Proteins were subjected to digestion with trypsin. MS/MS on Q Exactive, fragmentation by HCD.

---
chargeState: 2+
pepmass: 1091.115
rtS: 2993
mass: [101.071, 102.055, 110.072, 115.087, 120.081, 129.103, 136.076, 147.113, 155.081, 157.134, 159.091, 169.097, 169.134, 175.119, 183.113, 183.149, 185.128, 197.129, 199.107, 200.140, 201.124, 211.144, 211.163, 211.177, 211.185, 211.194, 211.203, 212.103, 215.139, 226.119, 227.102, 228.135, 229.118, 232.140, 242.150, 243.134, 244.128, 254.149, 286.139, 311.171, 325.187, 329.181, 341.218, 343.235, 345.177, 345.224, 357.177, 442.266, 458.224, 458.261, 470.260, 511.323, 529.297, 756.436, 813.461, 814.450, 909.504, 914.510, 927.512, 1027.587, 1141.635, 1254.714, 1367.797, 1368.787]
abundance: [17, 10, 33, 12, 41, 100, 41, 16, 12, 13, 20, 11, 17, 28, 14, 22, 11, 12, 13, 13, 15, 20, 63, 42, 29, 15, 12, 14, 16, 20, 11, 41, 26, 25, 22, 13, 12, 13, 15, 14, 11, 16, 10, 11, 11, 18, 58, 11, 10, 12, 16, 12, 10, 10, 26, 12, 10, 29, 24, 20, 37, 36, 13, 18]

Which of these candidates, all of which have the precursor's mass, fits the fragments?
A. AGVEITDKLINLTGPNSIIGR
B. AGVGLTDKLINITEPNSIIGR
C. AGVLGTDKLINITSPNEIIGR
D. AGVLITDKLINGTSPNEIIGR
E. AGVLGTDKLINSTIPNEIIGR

(A)
Looking at matched b and y ions, we get 15 for A, 5 for B, 5 for C, 6 for D and 5 for E.

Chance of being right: 0.99
What each peak is:
175.12,y_1
232.14,y_2
345.22,y_3
756.44,y_7
813.46,y_8
914.51,y_9
1027.59,y_10
1141.64,y_11
1254.71,y_12
1367.80,y_13
228.14,b_3
357.18,b_4
470.26,b_5
927.51,b_9
1368.79,b_13
909.50,b_9-H2O
101.07,a_2
200.14,a_3
329.18,a_4
442.27,a_5
286.14,internal GVE
341.22,internal LIN
345.18,internal TDK
458.26,internal ITDK
102.06,Imm-E